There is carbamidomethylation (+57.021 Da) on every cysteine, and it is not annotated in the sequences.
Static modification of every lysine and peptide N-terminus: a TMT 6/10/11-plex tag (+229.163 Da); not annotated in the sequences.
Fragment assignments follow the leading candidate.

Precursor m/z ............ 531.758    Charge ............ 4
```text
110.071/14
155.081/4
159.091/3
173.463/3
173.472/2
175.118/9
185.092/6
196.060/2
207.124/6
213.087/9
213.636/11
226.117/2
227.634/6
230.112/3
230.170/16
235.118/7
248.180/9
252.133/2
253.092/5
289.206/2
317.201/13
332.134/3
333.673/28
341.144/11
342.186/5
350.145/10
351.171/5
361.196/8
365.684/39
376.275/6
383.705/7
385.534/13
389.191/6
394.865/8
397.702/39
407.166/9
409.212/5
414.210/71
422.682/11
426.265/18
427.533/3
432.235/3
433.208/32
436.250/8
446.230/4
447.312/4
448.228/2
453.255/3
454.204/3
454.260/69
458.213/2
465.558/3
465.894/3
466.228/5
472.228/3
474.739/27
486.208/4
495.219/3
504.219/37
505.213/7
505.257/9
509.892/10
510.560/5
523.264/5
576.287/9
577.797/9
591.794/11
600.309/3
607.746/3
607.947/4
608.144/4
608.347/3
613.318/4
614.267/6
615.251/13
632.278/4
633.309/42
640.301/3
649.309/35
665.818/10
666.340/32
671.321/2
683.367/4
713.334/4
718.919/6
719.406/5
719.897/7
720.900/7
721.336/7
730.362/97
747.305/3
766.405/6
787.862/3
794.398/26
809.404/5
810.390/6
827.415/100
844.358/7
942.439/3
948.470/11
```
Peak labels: [(175.12, "y1"), (361.20, "y2"), (448.23, "y3"), (576.29, "y5"), (633.31, "y6"), (730.36, "y7"), (365.68, "y7^2"), (827.42, "y8"), (414.21, "y8^2"), (942.44, "y9"), (665.82, "y13^2"), (317.20, "b1"), (454.26, "b2"), (227.63, "b2^2"), (666.34, "b4"), (333.67, "b4^2"), (794.40, "b5"), (397.70, "b5^2"), (446.23, "b6^2"), (948.47, "b7"), (474.74, "b7^2"), (523.26, "b8^2"), (591.79, "b9^2"), (394.87, "b9^3"), (649.31, "b10^2"), (433.21, "b10^3"), (465.56, "b11^3"), (810.39, "b14^2"), (713.33, "y7-17"), (809.40, "y8-18"), (721.34, "y14-17^2"), (436.25, "b2-18"), (389.19, "b5-17^2"), (466.23, "b7-17^2"), (640.30, "b10-18^2"), (289.21, "a1"), (426.27, "a2"), (766.41, "a5"), (155.08, "internal PG"), (185.09, "internal PD-28"), (207.12, "internal HP-28"), (213.09, "internal PD"), (226.12, "internal QP"), (235.12, "internal HP"), (252.13, "internal PGP"), (253.09, "internal HD"), (341.14, "internal PDQ"), (350.15, "internal HPD"), (407.17, "internal GPHD"), (495.22, "internal PDQPG"), (504.22, "internal PGPHD"), (110.07, "H immonium"), (159.09, "W immonium"), (230.17, "intact tag"), (465.89, "b11^3 13C")]
Proposed sequence: SHPDQPGPHDPPGAGSWR - secure, 99%
Chemical formula: C90[13C]4H135N28[15N]O28; Share of listed intensity explained: 80%; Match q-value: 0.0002; Protein: Uncharacterized protein (CTHT_0039320, G0S3Y5); Location: 435-452; Observed mass: 2123.003 Da; Residues the ladder does not order: P3-D4

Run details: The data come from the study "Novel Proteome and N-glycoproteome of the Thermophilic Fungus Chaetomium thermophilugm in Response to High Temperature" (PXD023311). Derived from Thermochaetoides thermophila. Mycelium ground in liquid nitrogen, phenol extraction, trypsin digestion, TMT-10plex labelling, high-pH reversed-phase fractionation; HILIC glycopeptide enrichment with PNGase F deglycosylation; nanoLC-MS/MS data-dependent acquisition on Orbitrap. Sample details: strain: CGMCC 3.17990; material: mycelium; medium: CCM medium; time: 3 days growth; temperature: 30, 50 and 55 °C mixed in one TMT set; fraction: 9. The peptides come from proteins digested with trypsin. Data were collected with HCD fragmentation on Q Exactive Plus.